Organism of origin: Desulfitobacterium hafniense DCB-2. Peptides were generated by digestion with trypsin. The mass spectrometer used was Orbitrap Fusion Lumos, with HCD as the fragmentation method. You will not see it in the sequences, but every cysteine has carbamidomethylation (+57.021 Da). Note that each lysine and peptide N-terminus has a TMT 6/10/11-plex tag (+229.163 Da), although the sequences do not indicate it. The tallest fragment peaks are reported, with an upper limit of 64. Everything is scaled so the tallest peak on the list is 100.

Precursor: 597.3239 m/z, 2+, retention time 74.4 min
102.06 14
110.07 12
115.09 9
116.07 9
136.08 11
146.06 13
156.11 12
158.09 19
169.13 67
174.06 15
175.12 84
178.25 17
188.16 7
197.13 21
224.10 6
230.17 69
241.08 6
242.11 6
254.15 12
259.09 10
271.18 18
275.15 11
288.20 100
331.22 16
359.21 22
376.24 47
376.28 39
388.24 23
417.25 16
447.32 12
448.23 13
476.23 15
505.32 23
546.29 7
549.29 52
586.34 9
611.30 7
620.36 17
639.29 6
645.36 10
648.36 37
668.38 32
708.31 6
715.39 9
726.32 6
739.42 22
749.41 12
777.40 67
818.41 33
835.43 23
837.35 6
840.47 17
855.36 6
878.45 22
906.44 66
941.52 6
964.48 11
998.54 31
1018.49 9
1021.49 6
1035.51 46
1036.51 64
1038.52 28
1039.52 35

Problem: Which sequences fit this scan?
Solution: EW[Trp->Kynurenin]VEEIR
Reliability: strong, 90%
Also possible: n/a

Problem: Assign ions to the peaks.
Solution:
102.06 → E immonium
158.09 → y1-NH3
175.12 → y1
230.17 → cleaved tag
271.18 → y2-NH3
288.20 → y2
331.22 → a1
359.21 → b1
417.25 → y3
546.29 → y4
549.29 → b2
620.36 → a3
645.36 → y5
648.36 → b3
749.41 → a4
777.40 → b4
818.41 → y6-NH3
835.43 → y6
878.45 → a5
906.44 → b5

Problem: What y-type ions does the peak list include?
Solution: y1, y2, y3, y4, y5 and y6.

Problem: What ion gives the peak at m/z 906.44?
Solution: m/z 906.44 corresponds to b5, i.e. the first 5 residues (EWVEE), charge 1+.